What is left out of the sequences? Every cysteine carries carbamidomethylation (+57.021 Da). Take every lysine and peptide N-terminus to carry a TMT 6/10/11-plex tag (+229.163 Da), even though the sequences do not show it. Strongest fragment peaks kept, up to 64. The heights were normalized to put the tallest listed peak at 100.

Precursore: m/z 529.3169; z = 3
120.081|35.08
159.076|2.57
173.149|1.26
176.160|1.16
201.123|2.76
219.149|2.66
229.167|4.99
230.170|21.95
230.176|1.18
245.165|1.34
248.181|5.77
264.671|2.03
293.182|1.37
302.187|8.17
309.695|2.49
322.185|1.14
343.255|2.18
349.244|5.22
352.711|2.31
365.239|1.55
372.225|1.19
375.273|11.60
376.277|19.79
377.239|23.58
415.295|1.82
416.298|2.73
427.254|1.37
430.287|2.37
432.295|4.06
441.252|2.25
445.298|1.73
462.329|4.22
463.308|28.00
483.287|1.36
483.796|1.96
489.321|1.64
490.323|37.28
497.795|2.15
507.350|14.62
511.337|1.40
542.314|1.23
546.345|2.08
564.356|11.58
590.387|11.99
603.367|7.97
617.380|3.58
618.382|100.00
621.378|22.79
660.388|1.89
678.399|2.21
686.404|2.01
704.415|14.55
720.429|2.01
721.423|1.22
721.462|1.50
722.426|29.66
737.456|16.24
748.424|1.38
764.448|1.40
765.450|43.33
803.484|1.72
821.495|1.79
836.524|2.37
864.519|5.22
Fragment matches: 618.382 = b3; 765.450 = b4; 490.323 = b2; 120.081 = immonium F; 722.426 = y5; 463.308 = y2; 377.239 = b1; 621.378 = y4; 230.170 = intact tag; 376.277 = y1; 737.456 = a4; 704.415 = y5-H2O; 590.387 = a3; 564.356 = y3; 302.187 = y4-H2O++; 603.367 = y4-H2O; 349.244 = a1; 864.519 = b5; 462.329 = a2; 201.123 = int VT; 159.076 = int TG; 836.524 = a5; 352.711 = y5-H2O++; 546.345 = y3-H2O; 821.495 = y6; 445.298 = y2-H2O; 803.484 = y6-H2O; 748.424 = b4-NH3
Assignment: FLQFVTGTSK - almost certain
Calculated mass: 1584.9281 Da
Error: +0.5 ppm
Explained intensity: 83%
Bonds covered: 9 of 9
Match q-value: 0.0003
Precursor neutral mass: 1584.929 Da
Order not shown by the fragments: none

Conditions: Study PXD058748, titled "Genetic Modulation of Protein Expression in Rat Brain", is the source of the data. Material from Rattus norvegicus was analysed. Sample conditions: material: whole brain. Proteins were proteolysed with trypsin. MS instrument: Orbitrap Fusion | fragmentation: HCD.